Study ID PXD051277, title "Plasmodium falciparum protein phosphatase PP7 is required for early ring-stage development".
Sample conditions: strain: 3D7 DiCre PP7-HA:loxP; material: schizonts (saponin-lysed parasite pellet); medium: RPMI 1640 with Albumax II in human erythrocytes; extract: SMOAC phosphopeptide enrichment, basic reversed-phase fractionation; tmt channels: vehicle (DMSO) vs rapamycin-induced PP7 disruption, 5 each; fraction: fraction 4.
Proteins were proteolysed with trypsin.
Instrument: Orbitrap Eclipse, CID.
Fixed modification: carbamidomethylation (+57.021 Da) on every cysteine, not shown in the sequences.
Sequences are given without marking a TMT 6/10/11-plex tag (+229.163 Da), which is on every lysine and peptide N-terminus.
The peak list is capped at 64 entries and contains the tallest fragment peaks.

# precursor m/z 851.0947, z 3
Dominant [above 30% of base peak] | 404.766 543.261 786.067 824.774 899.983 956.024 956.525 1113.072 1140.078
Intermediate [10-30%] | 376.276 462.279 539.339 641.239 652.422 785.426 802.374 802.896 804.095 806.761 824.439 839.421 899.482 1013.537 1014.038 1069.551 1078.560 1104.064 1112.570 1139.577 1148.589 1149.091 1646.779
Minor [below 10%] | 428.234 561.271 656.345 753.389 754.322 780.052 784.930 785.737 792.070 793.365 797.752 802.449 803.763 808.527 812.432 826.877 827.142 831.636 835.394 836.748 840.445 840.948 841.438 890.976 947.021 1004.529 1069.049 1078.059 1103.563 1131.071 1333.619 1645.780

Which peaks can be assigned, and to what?
376.276 (y1) | 539.339 (y2) | 652.422 (y3) | 808.527 (y4) | 404.766 (y4++) | 462.279 (y5++) | 784.930 (y11++) | 899.482 (y13++) | 956.024 (y14++) | 1013.537 (y15++) | 1078.059 (y16++) | 641.239 (b3) | 754.322 (b4) | 840.445 (y12-NH3++) | 890.976 (y13-NH3++) | 947.021 (y14-H2O++) | 1004.529 (y15-H2O++) | 1069.049 (y16-H2O++) | 1069.551 (y16-NH3++) | 428.234 (b2-H3PO4) | 543.261 (b3-H3PO4) | 656.345 (b4-H3PO4) | 1645.780 (b13-H3PO4) | 785.426 (y11++ isotope) | 840.948 (y12-NH3++ isotope) | 899.983 (y13++ isotope) | 956.525 (y14++ isotope) | 1014.038 (y15++ isotope) | 1646.779 (b13-H3PO4 isotope)

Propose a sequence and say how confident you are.
S(+79.97)EDITQSNTLTEDRIYK [99%]